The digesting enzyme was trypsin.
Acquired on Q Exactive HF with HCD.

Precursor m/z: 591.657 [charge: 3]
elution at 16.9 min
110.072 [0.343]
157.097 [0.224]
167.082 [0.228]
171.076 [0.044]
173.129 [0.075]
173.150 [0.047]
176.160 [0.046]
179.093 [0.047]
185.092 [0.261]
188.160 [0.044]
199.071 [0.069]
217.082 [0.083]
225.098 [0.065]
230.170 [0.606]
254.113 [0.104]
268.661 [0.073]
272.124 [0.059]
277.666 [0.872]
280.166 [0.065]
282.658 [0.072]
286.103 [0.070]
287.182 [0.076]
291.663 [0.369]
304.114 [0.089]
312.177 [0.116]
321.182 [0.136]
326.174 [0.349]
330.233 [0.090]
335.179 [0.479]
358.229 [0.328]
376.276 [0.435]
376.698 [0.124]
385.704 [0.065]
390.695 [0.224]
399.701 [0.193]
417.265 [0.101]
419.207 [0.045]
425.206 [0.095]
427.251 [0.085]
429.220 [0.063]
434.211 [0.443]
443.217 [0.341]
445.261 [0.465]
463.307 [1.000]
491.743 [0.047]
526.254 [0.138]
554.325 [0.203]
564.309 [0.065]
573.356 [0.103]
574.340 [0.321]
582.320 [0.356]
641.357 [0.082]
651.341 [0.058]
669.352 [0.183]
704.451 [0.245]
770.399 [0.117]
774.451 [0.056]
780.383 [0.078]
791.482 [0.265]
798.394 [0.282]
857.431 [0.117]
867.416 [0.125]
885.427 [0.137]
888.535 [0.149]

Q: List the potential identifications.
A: (tmt)-QSHSESPSLQSK(tmt)
ID confidence: 99%

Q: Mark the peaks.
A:
y1	376.276
y2	463.307
y4	704.451
y5	791.482
y6	888.535
b1	358.229
b2	445.261
b3	582.320
b3++	291.663
b4	669.352
b4++	335.179
b5	798.394
b5++	399.701
b6	885.427
b6++	443.217
b7++	491.743
y3-H2O	573.356
y3-NH3	574.340
y3-H2O++	287.182
y5-NH3	774.451
b2-H2O	427.251
b3-H2O	564.309
b3-H2O++	282.658
b4-H2O	651.341
b4-H2O++	326.174
b5-H2O	780.383
b5-H2O++	390.695
b6-H2O	867.416
b6-H2O++	434.211
b8-H2O++	526.254
a1	330.233
a2	417.265
a3	554.325
a4	641.357
a5	770.399
a6	857.431
internal-SP-CO	157.097
internal-SP-H2O	167.082
internal-SP	185.092
internal-SE-H2O	199.071
internal-SE	217.082
internal-SH	225.098
internal-SPS-H2O	254.113
internal-SPS	272.124
internal-SES-H2O	286.103
internal-SES	304.114
H immonium	110.072
intact tag	230.170

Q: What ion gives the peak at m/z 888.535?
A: m/z 888.535 is assigned as y6, that is, the last 6 residues (PSLQSK), charge 1+.

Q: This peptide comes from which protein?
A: Serine/arginine repetitive matrix protein 2 (SRRM2, Q9UQ35), residues 1078 to 1089.